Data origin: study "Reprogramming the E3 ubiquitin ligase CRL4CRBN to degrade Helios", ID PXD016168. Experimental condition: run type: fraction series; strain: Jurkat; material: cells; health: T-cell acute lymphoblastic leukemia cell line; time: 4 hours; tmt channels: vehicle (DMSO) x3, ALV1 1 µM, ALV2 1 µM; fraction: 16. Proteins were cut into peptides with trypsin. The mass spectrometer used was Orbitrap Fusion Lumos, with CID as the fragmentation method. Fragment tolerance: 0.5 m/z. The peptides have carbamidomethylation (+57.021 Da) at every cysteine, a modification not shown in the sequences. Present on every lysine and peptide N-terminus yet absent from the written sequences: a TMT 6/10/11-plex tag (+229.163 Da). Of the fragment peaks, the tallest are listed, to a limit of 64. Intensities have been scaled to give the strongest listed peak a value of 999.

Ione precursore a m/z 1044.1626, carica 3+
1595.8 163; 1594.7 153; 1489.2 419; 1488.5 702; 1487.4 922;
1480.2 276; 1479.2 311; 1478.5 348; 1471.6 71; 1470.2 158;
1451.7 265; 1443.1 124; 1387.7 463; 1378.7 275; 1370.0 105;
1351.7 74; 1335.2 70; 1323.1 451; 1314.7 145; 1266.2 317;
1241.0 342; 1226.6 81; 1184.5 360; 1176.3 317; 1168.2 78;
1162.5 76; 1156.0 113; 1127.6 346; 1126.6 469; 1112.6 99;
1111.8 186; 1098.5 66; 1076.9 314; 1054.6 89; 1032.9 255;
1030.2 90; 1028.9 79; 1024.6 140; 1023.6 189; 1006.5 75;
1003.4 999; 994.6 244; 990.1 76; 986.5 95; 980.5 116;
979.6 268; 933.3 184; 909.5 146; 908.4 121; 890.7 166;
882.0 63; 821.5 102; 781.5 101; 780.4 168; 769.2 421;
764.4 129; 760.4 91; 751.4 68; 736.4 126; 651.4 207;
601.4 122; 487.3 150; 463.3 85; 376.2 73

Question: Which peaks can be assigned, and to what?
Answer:
376.2: y1
463.3: y2
487.3: b2
601.4: b3
651.4: y4
764.4: b4
769.2: y11++
780.4: y5
781.5: y5 isotope
821.5: b5
890.7: y14++
908.4: b6
909.5: y6
933.3: b15++
979.6: b7
980.5: b7 isotope
990.1: b16++
1003.4: y16++
1006.5: y7-NH3
1023.6: y7
1024.6: y7 isotope
1054.6: b17++
1076.9: y17++
1111.8: b18++
1126.6: b8
1127.6: b8 isotope
1156.0: y19++
1176.3: b19++
1184.5: y20++
1241.0: b20++
1351.7: b10
1594.7: b13
1595.8: b13 isotope

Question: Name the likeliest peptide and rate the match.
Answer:
1. QENYGSAFPQGGENRNENEESTSK | 0.99